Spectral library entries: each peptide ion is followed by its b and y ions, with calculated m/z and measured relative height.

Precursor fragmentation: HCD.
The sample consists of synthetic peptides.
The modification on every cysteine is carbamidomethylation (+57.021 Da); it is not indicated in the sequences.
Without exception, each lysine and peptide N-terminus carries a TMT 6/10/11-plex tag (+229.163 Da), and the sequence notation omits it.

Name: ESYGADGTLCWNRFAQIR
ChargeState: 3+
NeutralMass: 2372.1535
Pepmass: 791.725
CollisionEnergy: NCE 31
mass: [1123.55,1100.03,1043.49,1010.46,1007.98,979.46,964.47,943.94,909.42,882.93,870.40,852.39,761.39,737.37,666.33,634.37,609.31,446.24,359.21,288.20,175.12]
ab: [0.080,0.190,0.240,0.110,0.200,0.120,0.100,0.040,0.050,0.070,0.050,0.420,1.000,0.050,0.040,0.030,0.050,0.040,0.070,0.020,0.200]
assignment: ["b9","b17^2","b16^2","b8","y17^2","b15^2","y16^2","b14^2","b7","y15^2","b13^2","b6","y12^2","b5","b4","y5","b3","b2","b1","y2","y1"]

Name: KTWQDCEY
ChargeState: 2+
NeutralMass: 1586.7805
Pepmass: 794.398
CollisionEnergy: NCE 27
mass: [1117.64,1002.61,874.56,714.24,703.86,688.48,639.34,587.43,559.32,501.81,471.15,311.12,182.08]
ab: [0.030,0.020,0.020,0.010,0.660,0.030,0.220,0.080,1.000,0.160,0.040,0.010,0.010]
assignment: ["b5","b4","b3","y5","b7^2","b2","b6^2","b1","b5^2","b4^2","y3","y2","y1"]

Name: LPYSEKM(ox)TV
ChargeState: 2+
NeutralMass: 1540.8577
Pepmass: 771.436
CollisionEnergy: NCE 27
mass: [1199.62,939.50,819.45,723.43,712.90,690.40,662.37,603.37,600.31,588.86,440.31,343.25]
ab: [0.360,0.020,0.040,0.040,0.080,0.030,0.050,0.030,0.200,0.040,0.010,1.000]
assignment: ["y8","y6","b5","y4","b8^2","b4","b7^2","b3","y8^2","b6^2","b2","b1"]

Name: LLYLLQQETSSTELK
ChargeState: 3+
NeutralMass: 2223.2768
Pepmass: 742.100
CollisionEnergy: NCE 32
mass: [1331.78,1251.66,1230.73,1123.60,1101.69,994.56,973.63,893.51,845.57,806.48,732.49,719.45,619.40,618.40,489.36,456.34,376.28,343.25]
ab: [0.030,0.070,0.120,0.150,0.140,0.290,0.550,0.370,0.850,0.330,1.000,0.370,0.490,0.360,0.710,0.130,0.650,0.050]
assignment: ["b9","y9","b8","y8","b7","y7","b6","y6","b5","y5","b4","y4","b3","y3","y2","b2","y1","b1"]

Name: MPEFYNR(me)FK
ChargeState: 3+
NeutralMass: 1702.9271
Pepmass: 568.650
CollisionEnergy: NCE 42
mass: [1343.73,1246.68,1117.64,1011.48,970.57,897.44,734.37,672.37,664.84,623.84,591.30,587.31,559.32,523.34,485.79,458.26,404.26,376.28,361.21,347.23]
ab: [0.070,0.020,0.030,0.060,0.020,0.060,0.320,0.760,0.030,0.040,0.030,0.640,0.340,0.680,0.030,0.040,0.030,0.570,1.000,0.040]
assignment: ["y8","y7","y6","b6","y5","b5","b4","y8^2","b8^2","y7^2","b7^2","b3","y6^2","y2","y5^2","b2","y4^2","y1","b1","y3^2"]

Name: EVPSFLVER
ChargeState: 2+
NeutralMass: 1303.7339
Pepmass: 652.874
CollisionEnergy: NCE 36
mass: [1130.63,1001.59,946.54,902.52,847.47,789.43,750.41,663.38,642.37,555.33,516.31,458.28,424.24,403.23,359.21,304.16,175.12]
ab: [0.170,0.140,0.450,0.490,0.880,0.830,0.070,0.060,0.340,0.040,0.100,0.730,0.020,0.060,1.000,0.080,0.790]
assignment: ["b8","b7","y8","b6","y7","b5","y6","y5","b4","b3","y4","b2","y7^2","y3","b1","y2","y1"]

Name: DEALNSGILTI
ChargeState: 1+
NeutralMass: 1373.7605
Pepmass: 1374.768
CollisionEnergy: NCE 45
mass: [1029.54,916.46,859.44,772.40,658.36,545.28,474.24,345.20,233.15]
ab: [0.010,0.100,0.070,0.190,0.240,0.680,1.000,0.610,0.010]
assignment: ["b8","b7","b6","b5","b4","b3","b2","b1","y2"]

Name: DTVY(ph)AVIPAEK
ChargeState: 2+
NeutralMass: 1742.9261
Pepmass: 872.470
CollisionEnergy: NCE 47
mass: [958.45,859.38,788.34,786.49,673.41,576.36,545.31,505.32,446.24,376.28,345.20]
ab: [0.090,0.350,0.530,0.060,0.700,0.110,0.610,0.210,0.720,0.640,1.000]
assignment: ["b6","b5","b4","y5","y4","y3","b3","y2","b2","y1","b1"]